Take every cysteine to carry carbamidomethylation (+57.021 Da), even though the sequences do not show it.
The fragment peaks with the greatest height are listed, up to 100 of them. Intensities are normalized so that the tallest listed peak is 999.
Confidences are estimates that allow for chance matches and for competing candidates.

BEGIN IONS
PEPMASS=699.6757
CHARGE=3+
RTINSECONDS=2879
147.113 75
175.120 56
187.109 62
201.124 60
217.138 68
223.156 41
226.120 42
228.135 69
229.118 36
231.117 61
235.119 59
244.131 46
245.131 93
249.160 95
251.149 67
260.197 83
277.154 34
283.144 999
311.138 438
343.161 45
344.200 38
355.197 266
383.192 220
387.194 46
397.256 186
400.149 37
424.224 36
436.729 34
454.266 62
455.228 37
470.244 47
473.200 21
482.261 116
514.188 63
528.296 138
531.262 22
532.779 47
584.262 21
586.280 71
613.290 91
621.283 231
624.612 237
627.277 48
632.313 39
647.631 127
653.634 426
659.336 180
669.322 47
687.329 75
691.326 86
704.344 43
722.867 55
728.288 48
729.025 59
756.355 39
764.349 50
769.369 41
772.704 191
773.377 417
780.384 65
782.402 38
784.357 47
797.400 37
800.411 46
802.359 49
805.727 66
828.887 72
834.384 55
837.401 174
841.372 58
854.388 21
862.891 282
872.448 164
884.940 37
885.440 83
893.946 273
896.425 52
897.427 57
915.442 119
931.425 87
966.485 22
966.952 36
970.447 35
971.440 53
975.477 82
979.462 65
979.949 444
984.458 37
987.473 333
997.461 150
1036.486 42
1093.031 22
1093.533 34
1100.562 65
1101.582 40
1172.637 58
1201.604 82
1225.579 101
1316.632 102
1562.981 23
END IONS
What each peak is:
  147.113 y1
  201.124 int ID-CO
  223.156 int HI-CO
  228.135 int LN
  229.118 int ID
  244.131 int DK
  249.160 int YL-CO
  251.149 int HI
  260.197 y2
  277.154 int YL
  283.144 a2
  311.138 b2
  343.161 int LND
  387.194 y6 2+
  397.256 y3
  400.149 int MMH
  424.224 b3
  436.729 y7 2+
  473.200 int NDKD
  514.188 int NMMH
  528.296 y4
  613.290 b10 2+
  659.336 y5
  722.867 y12 2+
  756.355 y6-NH3
  773.377 y6
  780.384 y13 2+
  828.887 y14-NH3 2+
  837.401 y14 2+
  872.448 y7
  884.940 y15-H2O 2+
  893.946 y15 2+
  966.952 b16-H2O 2+
  970.447 y8-NH3
  975.477 y16 2+
  987.473 y8
  997.461 b8
  1100.562 y9
  1201.604 y10
  1225.579 b10
  1316.632 y11
Shortlist:
1) FYLNDKDTIDVNMMHIK: 99%
Calculated mass: 2096.0071 Da
Error: -0.9 ppm
Bond coverage: 16 of 16
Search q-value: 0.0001
Measured neutral mass: 2096.005 Da

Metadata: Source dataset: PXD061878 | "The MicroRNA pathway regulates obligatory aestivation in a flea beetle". The specimen is from Psylliodes chrysocephalus. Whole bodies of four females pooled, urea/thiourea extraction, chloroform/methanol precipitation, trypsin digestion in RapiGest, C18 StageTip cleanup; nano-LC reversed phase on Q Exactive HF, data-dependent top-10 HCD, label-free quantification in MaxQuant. The proteins were cleaved with trypsin. Note that fragmentation was by HCD.